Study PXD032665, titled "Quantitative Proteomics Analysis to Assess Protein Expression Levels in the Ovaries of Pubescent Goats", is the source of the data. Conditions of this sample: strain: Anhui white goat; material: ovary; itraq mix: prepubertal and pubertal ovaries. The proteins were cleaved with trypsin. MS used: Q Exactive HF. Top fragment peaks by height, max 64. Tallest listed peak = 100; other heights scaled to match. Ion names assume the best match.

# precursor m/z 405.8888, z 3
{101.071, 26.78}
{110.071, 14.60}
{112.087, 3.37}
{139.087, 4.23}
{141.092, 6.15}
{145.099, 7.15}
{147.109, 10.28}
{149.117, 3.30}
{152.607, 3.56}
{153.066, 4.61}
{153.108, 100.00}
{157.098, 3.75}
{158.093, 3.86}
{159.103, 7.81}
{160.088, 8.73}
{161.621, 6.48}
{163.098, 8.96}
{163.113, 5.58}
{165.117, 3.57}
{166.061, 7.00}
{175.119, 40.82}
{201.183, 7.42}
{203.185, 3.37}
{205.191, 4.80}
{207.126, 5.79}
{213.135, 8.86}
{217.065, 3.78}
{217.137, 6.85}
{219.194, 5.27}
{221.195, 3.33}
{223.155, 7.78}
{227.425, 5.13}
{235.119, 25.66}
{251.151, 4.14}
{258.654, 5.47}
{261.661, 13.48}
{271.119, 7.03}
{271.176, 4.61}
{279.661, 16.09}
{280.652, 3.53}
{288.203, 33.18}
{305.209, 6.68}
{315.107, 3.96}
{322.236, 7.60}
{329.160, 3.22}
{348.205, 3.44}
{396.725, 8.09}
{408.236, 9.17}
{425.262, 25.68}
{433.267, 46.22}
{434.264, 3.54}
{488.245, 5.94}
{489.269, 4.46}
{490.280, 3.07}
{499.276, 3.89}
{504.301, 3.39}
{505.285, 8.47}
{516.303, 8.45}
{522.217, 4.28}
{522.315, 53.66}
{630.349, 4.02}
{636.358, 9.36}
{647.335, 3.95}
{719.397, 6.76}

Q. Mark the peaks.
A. y1 +R 175.119, y2 +I 288.203, y3 +H 425.262, y3^2 213.135, y4 +P 522.315, y4^2 261.661, y5 +N 636.358, b1 +[iTRAQ8plex]-Q 433.267, y1-NH3 158.093, y2-NH3 271.176, y3-NH3 408.236, y4-H2O 504.301, y4-NH3 505.285, y6-CH4SO 719.397, b3-CH4SO 630.349, internal PHI 348.205, immonium Q 101.071, immonium H 110.071, immonium R-NH3 112.087

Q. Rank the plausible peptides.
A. [iTRAQ8plex]-QM[Oxidation]NPHIR
Estimated confidence: very high